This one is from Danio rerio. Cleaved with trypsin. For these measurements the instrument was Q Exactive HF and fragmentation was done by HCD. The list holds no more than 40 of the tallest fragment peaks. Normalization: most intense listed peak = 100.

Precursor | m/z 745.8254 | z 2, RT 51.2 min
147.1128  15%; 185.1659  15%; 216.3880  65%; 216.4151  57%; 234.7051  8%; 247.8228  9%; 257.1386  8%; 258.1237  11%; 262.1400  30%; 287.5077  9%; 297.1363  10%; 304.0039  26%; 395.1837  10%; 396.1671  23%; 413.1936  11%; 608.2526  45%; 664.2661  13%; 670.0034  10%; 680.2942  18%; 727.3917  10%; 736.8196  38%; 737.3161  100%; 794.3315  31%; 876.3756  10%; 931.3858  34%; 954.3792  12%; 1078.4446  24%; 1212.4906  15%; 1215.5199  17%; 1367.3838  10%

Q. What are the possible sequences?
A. QFHFHWGSSDDK
Probability: 99%

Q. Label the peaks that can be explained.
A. 147.11 [y1] | 258.12 [b2-H2O] | 262.14 [y2] | 395.18 [b3-H2O] | 396.17 [b3-NH3] | 413.19 [b3] | 608.25 [y6] | 664.27 [b11-NH3++] | 680.29 [b5-NH3] | 736.82 [precursor-H2O++] | 737.32 [precursor-NH3++] | 794.33 [y7] | 931.39 [y8] | 1212.49 [b10-NH3] | 1215.52 [y10]

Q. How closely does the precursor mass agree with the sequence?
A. The deviation from the calculated m/z of 745.8260 is -0.8 ppm.